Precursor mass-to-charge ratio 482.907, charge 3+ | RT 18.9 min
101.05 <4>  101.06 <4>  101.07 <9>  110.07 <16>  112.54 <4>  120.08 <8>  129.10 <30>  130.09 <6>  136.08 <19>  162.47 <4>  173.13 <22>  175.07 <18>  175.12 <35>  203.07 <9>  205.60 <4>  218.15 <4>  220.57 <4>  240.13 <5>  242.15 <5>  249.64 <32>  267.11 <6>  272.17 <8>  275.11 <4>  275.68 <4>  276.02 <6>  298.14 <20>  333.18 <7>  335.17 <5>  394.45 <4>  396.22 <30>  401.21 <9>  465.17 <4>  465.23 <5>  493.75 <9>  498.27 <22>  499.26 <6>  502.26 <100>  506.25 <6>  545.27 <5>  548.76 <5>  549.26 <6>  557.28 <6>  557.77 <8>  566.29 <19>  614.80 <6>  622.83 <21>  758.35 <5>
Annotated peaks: 175.12: y1, 401.21: y3, 498.27: y4, 249.64: y4 2+, 396.22: y6 2+, 502.26: y8 2+, 566.29: y9 2+, 622.83: y10 2+, 203.07: b2, 493.75: y8-NH3 2+, 557.28: y9-H2O 2+, 557.77: y9-NH3 2+, 298.14: b3-H2O, 175.07: a2, 242.15: int LQ, 506.25: int PDRH, 101.07: imm. Q, 110.07: imm. H
Assignment: DSLQPDRHPPER (confidence 0.99)
Molecular formula: C60H95N21O21
Theoretical neutral mass: 1445.7011 Da
Explained intensity: 65%
Cleavages seen: 7 of 11
From protein: Palmitoyltransferase (TGGT1_249380, S7WGH8)
Organism: Toxoplasma gondii
Measured neutral mass: 1445.699 Da
Residues whose order the peaks leave open: D1-S2, P5-D6, R7-H8, P10-E11

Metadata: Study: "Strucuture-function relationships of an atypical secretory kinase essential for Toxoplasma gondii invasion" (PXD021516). The sample was taken from Toxoplasma gondii GT1. Digestion enzyme: trypsin. Instrument used: Q Exactive Plus.